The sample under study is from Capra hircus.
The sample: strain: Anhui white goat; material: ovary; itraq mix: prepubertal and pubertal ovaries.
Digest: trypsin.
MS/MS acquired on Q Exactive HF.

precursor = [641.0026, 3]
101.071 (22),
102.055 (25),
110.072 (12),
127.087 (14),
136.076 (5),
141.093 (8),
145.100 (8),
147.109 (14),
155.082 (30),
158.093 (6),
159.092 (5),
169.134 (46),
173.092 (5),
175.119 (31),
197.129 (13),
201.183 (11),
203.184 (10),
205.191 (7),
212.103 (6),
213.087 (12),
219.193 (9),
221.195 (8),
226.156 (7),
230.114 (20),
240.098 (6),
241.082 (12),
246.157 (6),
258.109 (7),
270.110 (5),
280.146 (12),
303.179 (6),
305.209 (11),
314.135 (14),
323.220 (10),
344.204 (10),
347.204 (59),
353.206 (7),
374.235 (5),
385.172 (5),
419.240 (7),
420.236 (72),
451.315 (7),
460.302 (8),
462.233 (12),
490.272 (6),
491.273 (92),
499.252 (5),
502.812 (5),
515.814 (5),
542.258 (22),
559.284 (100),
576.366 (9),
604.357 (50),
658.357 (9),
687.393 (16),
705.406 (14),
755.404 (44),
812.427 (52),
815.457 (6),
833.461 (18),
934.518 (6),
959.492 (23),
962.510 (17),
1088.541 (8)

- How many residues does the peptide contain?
  15 residues in total.

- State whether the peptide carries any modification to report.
  Reportable modification: yes; an iTRAQ 8-plex tag on the N-terminus and deamidation on N1.

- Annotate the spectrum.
  175.119 = y1, 246.157 = y2, 347.204 = y3, 462.233 = y4, 559.284 = y5, 280.146 = y5^2+, 658.357 = y6, 755.404 = y7, 812.427 = y8, 959.492 = y9, 1088.541 = y10, 420.236 = b1, 491.273 = b2, 604.357 = b3, 705.406 = b4, 833.461 = b5, 962.510 = b6, 158.093 = y1-NH3, 542.258 = y5-NH3, 687.393 = b4-H2O, 815.457 = b5-H2O, 576.366 = a3, 934.518 = a6, 127.087 = int GP-CO, 155.082 = int GP, 169.134 = int PV-CO, 173.092 = int TA, 197.129 = int PV, 212.103 = int TQ-H2O, 213.087 = int PD, 230.114 = int TQ, 240.098 = int QE-H2O, 258.109 = int QE, 314.135 = int PDT, 385.172 = int PDTA, 101.071 = imm. Q, 102.055 = imm. E

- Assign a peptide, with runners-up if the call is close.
  (+304.21)-N(+0.98)AITQEFGPVPDTAR
How sure: 99%

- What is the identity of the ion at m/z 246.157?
  Assignment for m/z 246.157: y2, i.e. the last 2 residues (AR), charge 1+.

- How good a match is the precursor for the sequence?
  The calculated m/z comes out at 641.0038, for an error of -1.9 ppm.

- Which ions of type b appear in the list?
  b1, b2, b3, b4, b5 and b6.